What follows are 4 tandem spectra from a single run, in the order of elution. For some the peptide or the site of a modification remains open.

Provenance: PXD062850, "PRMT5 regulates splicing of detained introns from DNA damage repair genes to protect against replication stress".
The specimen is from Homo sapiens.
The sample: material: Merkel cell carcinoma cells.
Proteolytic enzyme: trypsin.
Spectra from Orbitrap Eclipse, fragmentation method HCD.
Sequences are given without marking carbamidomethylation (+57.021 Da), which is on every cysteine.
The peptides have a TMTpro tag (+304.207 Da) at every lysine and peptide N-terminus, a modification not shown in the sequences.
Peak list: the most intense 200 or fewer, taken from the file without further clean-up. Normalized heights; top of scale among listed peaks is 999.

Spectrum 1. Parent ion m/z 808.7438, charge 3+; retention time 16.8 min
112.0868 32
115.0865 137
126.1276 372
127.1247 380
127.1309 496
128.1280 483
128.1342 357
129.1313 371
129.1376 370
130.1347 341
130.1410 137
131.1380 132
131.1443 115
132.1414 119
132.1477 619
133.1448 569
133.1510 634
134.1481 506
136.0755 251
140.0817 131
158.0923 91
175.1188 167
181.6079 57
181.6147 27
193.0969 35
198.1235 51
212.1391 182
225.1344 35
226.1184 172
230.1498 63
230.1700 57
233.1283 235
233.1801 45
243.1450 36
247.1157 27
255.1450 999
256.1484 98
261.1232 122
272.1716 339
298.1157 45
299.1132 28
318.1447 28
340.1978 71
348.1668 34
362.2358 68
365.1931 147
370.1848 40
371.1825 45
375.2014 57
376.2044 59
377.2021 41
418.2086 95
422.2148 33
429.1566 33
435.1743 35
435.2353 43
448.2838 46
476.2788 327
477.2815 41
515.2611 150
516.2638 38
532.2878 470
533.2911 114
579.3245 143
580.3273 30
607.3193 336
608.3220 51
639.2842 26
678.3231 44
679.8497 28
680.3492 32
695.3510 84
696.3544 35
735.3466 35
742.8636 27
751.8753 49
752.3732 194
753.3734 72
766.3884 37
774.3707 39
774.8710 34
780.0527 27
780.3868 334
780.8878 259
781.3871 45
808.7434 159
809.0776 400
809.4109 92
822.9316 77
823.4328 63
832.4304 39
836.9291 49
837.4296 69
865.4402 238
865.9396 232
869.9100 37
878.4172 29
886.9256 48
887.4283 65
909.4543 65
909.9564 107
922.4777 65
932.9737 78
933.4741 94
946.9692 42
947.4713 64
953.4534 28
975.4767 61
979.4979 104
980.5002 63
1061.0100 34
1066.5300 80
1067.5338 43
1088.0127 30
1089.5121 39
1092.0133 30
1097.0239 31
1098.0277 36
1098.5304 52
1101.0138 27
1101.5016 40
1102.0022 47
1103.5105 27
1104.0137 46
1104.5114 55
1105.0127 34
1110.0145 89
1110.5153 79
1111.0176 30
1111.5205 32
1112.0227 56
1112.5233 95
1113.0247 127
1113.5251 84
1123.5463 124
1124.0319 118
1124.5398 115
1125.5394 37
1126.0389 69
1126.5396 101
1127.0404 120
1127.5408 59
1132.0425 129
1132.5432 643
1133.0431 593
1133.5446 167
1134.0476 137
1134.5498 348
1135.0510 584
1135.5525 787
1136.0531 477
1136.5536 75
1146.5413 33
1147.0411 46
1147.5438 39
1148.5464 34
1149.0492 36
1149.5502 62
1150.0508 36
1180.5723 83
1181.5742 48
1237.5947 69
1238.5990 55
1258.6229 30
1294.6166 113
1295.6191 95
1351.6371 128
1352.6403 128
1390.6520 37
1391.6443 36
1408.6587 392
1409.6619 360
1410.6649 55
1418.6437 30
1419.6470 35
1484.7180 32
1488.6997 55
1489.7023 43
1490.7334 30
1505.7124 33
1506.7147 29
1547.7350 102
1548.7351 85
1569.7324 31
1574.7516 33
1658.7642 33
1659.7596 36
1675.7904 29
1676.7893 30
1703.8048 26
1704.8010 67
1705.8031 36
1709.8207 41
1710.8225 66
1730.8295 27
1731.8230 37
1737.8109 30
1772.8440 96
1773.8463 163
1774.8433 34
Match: GNMPQR[+28.0313]GGGGGGSGGIGYPYPR
Probability: 0.90
Modified residues: dimethylation on R6; Formula: C98[13C]7H163N31[15N]2O31S; Cleavages seen: 20 of 21; Source protein: Heterogeneous nuclear ribonucleoprotein U (HNRNPU, Q00839); Precursor neutral mass: 2423.210 Da; Residues the ladder does not order: P4-Q5
Annotated peaks:
112.0868,immonium R-NH3
126.1276,reporter
127.1247,reporter
127.1309,reporter
128.1280,reporter
128.1342,reporter
129.1313,reporter
129.1376,reporter
130.1347,reporter
130.1410,reporter
131.1380,reporter
131.1443,reporter
132.1414,reporter
132.1477,reporter
133.1448,reporter
133.1510,reporter
134.1481,reporter
136.0755,immonium Y
158.0923,y1-NH3
175.1188,y1
198.1235,PQ-CO internal
226.1184,PQ internal
233.1283,YP-CO internal
255.1450,y2-NH3
256.1484,y2-NH3 13C
261.1232,YP internal
272.1716,y2
318.1447,GYP internal
362.2358,b1
418.2086,y3-NH3
435.2353,y3
448.2838,a2
476.2788,b2
477.2815,b2 13C
515.2611,y4-NH3
516.2638,y4-NH3 13C
532.2878,y4
533.2911,y4 13C
579.3245,a3
580.3273,a3 13C
607.3193,b3
608.3220,b3 13C
678.3231,y5-NH3
679.8497,b12^2
680.3492,b12^2 13C
695.3510,y5
696.3544,y5 13C
735.3466,y6-NH3
742.8636,b14-H2O^2
751.8753,b14^2
752.3732,y6
753.3734,y6 13C
780.3868,b15^2
780.8878,b15^2 13C
781.3871,b15^2 13C2
808.7434,precursor^3
809.0776,precursor^3 13C
809.4109,precursor^3 13C2
832.4304,b5
836.9291,b16^2
837.4296,b16^2 13C
909.4543,y19^2
909.9564,y19^2 13C
922.4777,y8
946.9692,b18^2
947.4713,b18^2 13C
979.4979,y9
980.5002,y9 13C
1066.5300,y10
1067.5338,y10 13C
1123.5463,y11
1124.5398,y11 13C
1125.5394,y11 13C2
1180.5723,y12
1181.5742,y12 13C
1237.5947,y13
1238.5990,y13 13C
1294.6166,y14
1295.6191,y14 13C
1351.6371,y15
1352.6403,y15 13C
1390.6520,y16-H2O
1391.6443,y16-H2O 13C
1408.6587,y16
1409.6619,y16 13C
1410.6649,y16 13C2

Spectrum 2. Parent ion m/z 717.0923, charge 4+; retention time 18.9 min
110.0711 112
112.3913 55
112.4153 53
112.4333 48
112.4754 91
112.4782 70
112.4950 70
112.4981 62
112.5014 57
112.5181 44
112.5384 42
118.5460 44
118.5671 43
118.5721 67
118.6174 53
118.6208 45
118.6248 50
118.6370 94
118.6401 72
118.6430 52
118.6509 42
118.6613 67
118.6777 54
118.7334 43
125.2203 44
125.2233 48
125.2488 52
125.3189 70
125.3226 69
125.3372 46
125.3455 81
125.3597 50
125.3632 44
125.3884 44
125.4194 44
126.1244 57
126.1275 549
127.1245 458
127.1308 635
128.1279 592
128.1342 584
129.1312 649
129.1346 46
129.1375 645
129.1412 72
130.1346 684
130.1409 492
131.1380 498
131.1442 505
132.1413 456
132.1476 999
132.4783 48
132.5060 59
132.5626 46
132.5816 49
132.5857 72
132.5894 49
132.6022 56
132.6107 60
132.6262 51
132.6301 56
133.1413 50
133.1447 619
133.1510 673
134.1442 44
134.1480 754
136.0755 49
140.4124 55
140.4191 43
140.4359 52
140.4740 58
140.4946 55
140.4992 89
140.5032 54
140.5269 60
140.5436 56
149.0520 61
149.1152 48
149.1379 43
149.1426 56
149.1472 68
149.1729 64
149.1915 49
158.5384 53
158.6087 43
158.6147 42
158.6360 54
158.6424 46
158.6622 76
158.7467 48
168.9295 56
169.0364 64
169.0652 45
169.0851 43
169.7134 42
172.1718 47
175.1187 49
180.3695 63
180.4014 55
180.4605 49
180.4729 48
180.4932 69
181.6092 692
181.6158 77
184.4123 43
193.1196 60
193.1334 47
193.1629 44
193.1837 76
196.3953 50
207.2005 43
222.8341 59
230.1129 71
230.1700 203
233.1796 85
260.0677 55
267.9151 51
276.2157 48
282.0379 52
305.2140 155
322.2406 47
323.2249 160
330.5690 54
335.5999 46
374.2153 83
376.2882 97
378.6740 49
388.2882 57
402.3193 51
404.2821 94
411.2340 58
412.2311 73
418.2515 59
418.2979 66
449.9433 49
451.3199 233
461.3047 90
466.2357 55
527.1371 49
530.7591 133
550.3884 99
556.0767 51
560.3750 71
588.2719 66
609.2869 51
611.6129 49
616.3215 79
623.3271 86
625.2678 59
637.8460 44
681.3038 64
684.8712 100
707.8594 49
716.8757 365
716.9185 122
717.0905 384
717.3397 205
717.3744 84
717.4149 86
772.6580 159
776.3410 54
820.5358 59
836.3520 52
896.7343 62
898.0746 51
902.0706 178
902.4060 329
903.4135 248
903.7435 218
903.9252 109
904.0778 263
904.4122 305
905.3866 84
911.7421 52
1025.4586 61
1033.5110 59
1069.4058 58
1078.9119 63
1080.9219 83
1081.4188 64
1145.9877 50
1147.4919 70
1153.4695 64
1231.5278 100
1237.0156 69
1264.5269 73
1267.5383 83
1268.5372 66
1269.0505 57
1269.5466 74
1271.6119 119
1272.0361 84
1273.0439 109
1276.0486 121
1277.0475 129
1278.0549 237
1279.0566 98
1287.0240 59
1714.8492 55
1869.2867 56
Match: VGGGGTAGGDRWEGEDEDEDVK with a sodium ion in place of a proton (+21.982 Da) (unlocalised)
Probability: 0.40
Precursor neutral mass: 2864.340 Da
Annotated peaks:
126.1244,reporter
126.1275,reporter
127.1245,reporter
127.1308,reporter
128.1279,reporter
128.1342,reporter
129.1312,reporter
129.1346,reporter
129.1375,reporter
129.1412,reporter
130.1346,reporter
130.1409,reporter
131.1380,reporter
131.1442,reporter
132.1413,reporter
132.1476,reporter
133.1413,reporter
133.1447,reporter
133.1510,reporter
134.1442,reporter
134.1480,reporter
305.2140,tag ion
376.2882,a1
404.2821,b1
451.3199,y1
461.3047,b2
466.2357,y5^2
530.7591,y6^2
550.3884,y2
588.2719,y7^2
611.6129,y12^3
681.3038,y9^2
717.0905,precursor^4
717.3397,precursor^4 13C
1025.4586,b18^2
1231.5278,y21^2

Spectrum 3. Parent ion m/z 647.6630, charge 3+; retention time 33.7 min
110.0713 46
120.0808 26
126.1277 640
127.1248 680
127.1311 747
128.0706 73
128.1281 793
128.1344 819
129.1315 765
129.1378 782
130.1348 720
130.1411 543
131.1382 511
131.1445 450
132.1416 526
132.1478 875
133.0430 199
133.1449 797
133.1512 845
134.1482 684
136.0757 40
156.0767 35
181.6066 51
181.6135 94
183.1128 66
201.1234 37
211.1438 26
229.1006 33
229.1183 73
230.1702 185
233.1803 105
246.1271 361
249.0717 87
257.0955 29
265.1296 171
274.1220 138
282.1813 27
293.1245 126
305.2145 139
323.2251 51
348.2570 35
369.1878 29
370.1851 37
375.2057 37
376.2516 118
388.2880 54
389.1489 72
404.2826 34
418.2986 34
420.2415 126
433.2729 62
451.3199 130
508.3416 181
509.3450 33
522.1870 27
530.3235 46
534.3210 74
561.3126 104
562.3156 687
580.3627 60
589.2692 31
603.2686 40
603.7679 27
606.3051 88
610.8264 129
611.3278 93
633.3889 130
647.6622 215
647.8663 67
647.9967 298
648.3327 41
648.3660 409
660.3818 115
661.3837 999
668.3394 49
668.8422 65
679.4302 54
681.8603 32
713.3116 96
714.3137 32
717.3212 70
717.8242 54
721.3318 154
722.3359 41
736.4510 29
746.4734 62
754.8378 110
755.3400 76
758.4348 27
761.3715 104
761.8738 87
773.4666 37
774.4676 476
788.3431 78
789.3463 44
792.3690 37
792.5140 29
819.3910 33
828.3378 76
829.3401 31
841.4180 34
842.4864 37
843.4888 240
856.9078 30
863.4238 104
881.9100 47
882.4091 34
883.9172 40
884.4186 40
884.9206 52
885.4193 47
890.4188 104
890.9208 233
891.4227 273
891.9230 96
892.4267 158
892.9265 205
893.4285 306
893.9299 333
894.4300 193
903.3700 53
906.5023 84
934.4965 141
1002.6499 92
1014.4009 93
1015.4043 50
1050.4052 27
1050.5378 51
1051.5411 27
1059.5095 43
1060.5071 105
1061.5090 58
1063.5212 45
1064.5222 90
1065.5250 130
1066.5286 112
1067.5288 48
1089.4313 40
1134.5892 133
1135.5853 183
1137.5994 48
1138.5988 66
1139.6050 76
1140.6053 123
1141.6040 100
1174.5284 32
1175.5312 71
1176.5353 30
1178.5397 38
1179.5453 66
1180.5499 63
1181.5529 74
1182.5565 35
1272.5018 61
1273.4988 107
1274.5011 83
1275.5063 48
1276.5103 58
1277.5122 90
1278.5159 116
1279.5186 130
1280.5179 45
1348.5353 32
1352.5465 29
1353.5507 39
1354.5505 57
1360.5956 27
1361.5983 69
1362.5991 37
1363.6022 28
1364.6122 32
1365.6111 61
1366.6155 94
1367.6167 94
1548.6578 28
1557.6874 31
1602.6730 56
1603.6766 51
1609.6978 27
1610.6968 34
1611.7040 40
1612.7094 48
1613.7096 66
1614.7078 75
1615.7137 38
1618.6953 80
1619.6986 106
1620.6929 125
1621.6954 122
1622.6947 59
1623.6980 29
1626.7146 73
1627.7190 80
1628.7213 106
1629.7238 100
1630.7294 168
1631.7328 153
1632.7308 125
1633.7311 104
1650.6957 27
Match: DADDAVYELDGK with a sodium ion in place of a proton (+21.982 Da) (unlocalised)
Probability: 0.40
Precursor neutral mass: 1939.967 Da
Annotated peaks:
126.1277,reporter
127.1248,reporter
127.1311,reporter
128.1281,reporter
128.1344,reporter
129.1315,reporter
129.1378,reporter
130.1348,reporter
130.1411,reporter
131.1382,reporter
131.1445,reporter
132.1416,reporter
132.1478,reporter
133.1449,reporter
133.1512,reporter
134.1482,reporter
136.0757,immonium Y
305.2145,tag ion
420.2415,b1
451.3199,y1
508.3416,y2
509.3450,y2 13C
606.3051,b3
610.8264,y8^2
611.3278,y8^2 13C
647.6622,precursor^3
647.9967,precursor^3 13C
648.3327,precursor^3 13C2
668.3394,y9^2
668.8422,y9^2 13C
721.3318,b4
722.3359,b4 13C
736.4510,y4
761.3715,y11^2
761.8738,y11^2 13C
792.3690,b5
1050.5378,y6
1051.5411,y6 13C

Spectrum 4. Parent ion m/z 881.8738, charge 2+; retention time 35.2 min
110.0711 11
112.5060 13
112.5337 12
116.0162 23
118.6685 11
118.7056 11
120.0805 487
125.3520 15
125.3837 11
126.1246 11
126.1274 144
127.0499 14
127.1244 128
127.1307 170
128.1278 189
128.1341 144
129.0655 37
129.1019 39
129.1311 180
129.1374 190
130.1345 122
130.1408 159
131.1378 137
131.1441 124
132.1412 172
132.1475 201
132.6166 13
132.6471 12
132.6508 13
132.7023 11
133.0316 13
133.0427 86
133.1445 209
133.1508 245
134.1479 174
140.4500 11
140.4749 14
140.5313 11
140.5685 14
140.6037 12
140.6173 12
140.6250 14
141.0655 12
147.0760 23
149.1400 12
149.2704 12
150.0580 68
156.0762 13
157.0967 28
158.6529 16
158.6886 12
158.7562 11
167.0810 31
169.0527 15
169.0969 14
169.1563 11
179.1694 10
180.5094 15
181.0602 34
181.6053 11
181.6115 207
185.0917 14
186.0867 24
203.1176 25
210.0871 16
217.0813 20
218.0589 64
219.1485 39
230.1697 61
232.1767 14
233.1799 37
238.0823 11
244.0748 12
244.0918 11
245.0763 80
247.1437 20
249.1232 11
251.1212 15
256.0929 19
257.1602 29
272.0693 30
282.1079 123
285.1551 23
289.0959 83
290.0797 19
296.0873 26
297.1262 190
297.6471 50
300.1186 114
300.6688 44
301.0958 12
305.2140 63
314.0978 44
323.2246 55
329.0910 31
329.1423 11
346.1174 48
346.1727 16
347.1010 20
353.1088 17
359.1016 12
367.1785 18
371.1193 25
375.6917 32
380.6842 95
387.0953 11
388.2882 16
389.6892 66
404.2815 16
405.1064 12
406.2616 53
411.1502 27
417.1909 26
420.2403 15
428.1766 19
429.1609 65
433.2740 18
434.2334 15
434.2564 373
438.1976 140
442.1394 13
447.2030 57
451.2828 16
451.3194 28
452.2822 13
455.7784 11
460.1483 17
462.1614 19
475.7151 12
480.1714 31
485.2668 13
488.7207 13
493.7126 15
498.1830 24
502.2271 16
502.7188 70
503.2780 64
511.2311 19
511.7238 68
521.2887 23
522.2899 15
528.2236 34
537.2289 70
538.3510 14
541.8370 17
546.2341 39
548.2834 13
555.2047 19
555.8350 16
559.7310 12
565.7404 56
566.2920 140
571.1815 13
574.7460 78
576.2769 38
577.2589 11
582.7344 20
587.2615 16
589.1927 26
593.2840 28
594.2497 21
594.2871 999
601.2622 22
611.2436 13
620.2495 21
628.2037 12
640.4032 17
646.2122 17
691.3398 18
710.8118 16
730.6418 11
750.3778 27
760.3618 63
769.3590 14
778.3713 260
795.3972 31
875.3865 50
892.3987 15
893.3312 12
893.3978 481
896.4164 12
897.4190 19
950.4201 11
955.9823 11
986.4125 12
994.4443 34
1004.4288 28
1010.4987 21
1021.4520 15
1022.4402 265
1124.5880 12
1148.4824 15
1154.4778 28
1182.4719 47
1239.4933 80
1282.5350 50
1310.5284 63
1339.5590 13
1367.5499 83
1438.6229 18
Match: ECPSDECGAGVFM
Probability: 0.99
Modified residues: only the fixed ones; Formula: C66[13C]7H112N16[15N]2O26S3; Cleavages seen: 12 of 12; Source protein: Ubiquitin-ribosomal protein eS31 fusion protein (RPS27A, P62979); Precursor neutral mass: 1761.733 Da; Residues the ladder does not order: none
Annotated peaks:
120.0805,immonium F
126.1246,reporter
126.1274,reporter
127.1244,reporter
127.1307,reporter
128.1278,reporter
128.1341,reporter
129.0655,GA internal
129.1019,GV-CO internal
129.1311,reporter
129.1374,reporter
130.1345,reporter
130.1408,reporter
131.1378,reporter
131.1441,reporter
132.1412,reporter
132.1475,reporter
133.0427,immonium C(cam)
133.1445,reporter
133.1508,reporter
134.1479,reporter
150.0580,y1
157.0967,GV internal
167.0810,PS-H2O internal
185.0917,PS internal
186.0867,GAG internal
217.0813,DE-CO internal
218.0589,CG internal
219.1485,VF-CO internal
245.0763,DE internal
247.1437,VF internal
272.0693,EC-H2O internal
282.1079,PSD-H2O internal
285.1551,GAGV internal
289.0959,CGA internal
290.0797,EC internal
297.1262,y2
300.1186,PSD internal
305.2140,tag ion
329.0910,ECG-H2O internal
346.1174,CGAG internal
347.1010,ECG internal
387.0953,DEC-H2O internal
405.1064,DEC internal
406.2616,a1
429.1609,PSDE internal
434.2564,b1
460.1483,CPSD internal
566.2920,a2
576.2769,b2-H2O
589.1927,PSDEC internal
594.2871,b2
646.2122,PSDECG internal
691.3398,b3
750.3778,a4
760.3618,b4-H2O
778.3713,b4
875.3865,b5-H2O
893.3978,b5
994.4443,a6
1004.4288,b6-H2O
1022.4402,b6
1154.4778,a7
1182.4719,b7
1239.4933,b8
1282.5350,a9
1310.5284,b9
1339.5590,a10
1367.5499,b10